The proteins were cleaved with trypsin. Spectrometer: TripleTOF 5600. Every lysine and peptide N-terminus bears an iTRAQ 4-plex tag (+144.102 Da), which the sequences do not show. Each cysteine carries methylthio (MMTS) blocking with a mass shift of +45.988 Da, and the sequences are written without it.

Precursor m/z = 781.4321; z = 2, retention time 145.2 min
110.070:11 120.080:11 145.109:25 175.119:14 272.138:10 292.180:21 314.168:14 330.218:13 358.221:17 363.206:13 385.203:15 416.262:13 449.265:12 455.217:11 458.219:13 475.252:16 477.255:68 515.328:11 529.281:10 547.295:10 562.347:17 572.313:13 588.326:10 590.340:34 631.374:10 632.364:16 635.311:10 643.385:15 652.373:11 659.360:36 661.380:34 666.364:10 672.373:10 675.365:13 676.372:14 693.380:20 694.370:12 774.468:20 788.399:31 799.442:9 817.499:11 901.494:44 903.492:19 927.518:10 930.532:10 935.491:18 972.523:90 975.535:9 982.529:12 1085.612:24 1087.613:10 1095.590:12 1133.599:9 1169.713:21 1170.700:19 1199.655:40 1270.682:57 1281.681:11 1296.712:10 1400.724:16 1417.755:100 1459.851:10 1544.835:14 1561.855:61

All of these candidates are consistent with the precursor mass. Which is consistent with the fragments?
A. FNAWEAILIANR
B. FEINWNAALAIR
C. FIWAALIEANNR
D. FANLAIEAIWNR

FANLAIEAIWNR, listed as D. Count the b and y ions that match: 5 for A, 3 for B, 3 for C and 16 for D.

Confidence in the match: near certain
Labelled peaks: y1 +R 175.119, y4 +IWN 588.326, y5 +A 659.360, y6 +E 788.399, y7 +I 901.494, y8 +A 972.523, y9 +L 1085.612, y10 +N 1199.655, y11 +A 1270.682, b1 +F 292.180, b3 +AN 477.255, b4 +L 590.340, b5 +A 661.380, b6 +I 774.468, b7 +E 903.492, b9 +AI 1087.613, y2-NH3 272.138, y3-NH3 458.219, a3 449.265, a4 562.347, parent 1561.855, internal AIE 314.168, Imm-F 120.080, intact tag 145.109